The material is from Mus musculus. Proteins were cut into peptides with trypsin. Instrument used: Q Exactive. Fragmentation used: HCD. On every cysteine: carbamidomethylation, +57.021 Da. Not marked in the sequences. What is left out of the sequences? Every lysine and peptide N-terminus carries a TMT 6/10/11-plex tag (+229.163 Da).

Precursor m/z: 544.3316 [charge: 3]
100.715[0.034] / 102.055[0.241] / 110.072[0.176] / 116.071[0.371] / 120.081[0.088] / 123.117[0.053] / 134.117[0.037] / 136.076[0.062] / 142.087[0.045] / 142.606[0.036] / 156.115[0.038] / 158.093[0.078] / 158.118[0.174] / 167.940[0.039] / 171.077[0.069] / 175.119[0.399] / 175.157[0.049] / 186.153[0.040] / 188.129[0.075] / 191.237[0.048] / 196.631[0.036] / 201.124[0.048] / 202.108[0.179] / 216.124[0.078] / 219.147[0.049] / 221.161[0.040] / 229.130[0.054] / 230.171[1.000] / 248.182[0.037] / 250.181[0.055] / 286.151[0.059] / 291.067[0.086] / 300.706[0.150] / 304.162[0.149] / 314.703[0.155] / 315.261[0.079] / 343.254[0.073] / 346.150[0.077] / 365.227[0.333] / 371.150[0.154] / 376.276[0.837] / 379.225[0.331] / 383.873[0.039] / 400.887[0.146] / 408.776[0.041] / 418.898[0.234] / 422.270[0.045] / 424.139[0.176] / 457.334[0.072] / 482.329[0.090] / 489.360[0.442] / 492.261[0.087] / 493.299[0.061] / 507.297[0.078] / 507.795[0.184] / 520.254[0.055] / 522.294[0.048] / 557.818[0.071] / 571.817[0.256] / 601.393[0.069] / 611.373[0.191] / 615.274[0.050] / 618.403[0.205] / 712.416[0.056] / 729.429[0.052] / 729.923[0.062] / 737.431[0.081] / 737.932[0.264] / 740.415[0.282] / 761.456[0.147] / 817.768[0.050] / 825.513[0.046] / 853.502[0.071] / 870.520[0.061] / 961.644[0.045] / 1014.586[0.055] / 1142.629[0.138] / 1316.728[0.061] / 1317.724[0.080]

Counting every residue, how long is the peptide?
It contains 9 residues.

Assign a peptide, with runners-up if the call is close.
  LREEIE(me)ELK - fairly confident, 90%

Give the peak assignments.
y1 376.276; y2 489.360; y3 618.403; y4 761.456; b1 343.254; b2²⁺ 250.181; b3²⁺ 314.703; b4²⁺ 379.225; b5 870.520; b6²⁺ 507.297; b7 1142.629; b7²⁺ 571.817; y7-H2O²⁺ 557.818; b2-NH3 482.329; b3-NH3 611.373; b4-NH3 740.415; b5-NH3 853.502; a1 315.261; imm. E 102.055; tag ion 230.171

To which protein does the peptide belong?
General vesicular transport factor p115 (Uso1, Q9Z1Z0), residues 735 to 743.

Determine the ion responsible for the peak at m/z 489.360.
m/z 489.360: y2, the last 2 residues (LK), charge 1+.

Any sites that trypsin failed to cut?
Missed cleavages: 1; C-terminal to R2.